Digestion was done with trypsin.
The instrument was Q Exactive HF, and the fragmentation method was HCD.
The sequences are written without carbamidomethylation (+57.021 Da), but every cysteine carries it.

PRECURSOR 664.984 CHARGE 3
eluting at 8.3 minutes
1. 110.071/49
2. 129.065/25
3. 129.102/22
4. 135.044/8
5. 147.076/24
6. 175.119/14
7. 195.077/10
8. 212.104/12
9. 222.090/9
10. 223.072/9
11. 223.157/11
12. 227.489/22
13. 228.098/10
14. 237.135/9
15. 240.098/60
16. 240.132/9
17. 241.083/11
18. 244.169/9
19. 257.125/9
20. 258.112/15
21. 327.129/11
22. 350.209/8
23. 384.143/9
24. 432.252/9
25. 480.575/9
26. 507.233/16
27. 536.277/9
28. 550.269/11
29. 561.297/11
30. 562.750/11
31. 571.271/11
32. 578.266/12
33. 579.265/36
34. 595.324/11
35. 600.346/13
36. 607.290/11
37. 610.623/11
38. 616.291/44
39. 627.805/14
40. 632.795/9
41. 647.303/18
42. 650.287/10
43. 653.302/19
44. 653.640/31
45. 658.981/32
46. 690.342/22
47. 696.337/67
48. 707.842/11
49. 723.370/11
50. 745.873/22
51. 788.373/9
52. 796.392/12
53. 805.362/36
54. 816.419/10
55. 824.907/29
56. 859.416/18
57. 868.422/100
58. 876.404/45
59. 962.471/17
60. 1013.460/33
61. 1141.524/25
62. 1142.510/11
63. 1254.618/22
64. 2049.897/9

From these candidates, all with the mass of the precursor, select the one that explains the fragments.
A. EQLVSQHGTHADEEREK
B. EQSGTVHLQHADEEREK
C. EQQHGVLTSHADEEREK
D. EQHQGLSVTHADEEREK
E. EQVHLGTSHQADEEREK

The answer is EQSGTVHLQHADEEREK, option B.

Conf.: 0.99
Fragment ions:
- y3 +REK, 432.252
- y4 +E, 561.297
- y5 +E, 690.342
- y6 +D, 805.362
- y7 +A, 876.404
- y8 +H, 1013.460
- y8^2, 507.233
- y9 +Q, 1141.524
- y9^2, 571.271
- y10 +L, 1254.618
- y10^2, 627.805
- y11^2 +H, 696.337
- y12^2 +V, 745.873
- y13^2 +T, 796.392
- y14^2 +G, 824.907
- y15^2 +S, 868.422
- b2 +EQ, 258.112
- y1-H2O, 129.102
- y9-NH3^2, 562.750
- y15-H2O^2, 859.416
- b2-H2O, 240.098
- b2-NH3, 241.083
- b3-H2O, 327.129
- b9-H2O, 962.471
- b10-H2O^2, 550.269
- parent-H2O^3, 658.981
- internal-VH, 237.135
- imm. H, 110.071